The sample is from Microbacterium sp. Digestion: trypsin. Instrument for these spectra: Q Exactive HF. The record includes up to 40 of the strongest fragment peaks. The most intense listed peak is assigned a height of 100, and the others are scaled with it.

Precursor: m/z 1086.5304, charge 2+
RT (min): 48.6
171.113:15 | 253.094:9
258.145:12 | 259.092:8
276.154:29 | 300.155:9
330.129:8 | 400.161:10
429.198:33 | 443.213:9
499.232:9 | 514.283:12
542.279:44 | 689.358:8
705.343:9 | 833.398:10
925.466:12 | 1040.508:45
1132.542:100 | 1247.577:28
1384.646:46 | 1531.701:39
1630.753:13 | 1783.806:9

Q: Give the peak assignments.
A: y2 276.154 | y6 705.343 | y8 833.398 | y11 1132.542 | y12 1247.577 | y13 1384.646 | y14 1531.701 | y15 1630.753 | b2 171.113 | b3 300.155 | b4 429.198 | b5 542.279 | b8 925.466 | b9 1040.508 | b17 1783.806 | y2-H2O 258.145 | a5 514.283 | int HD 253.094 | int EE 259.092 | int AEE 330.129 | int FHD 400.161 | int AEEI 443.213 | int VFHD 499.232

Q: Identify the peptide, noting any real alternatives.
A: VAEEIVFHDPTTGASNDIEK
Est. probability: 99%

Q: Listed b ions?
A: b2, b3, b4, b5, b8, b9 and b17.

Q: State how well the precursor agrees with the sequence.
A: We calculate m/z 1086.5264, so the error is +3.7 ppm.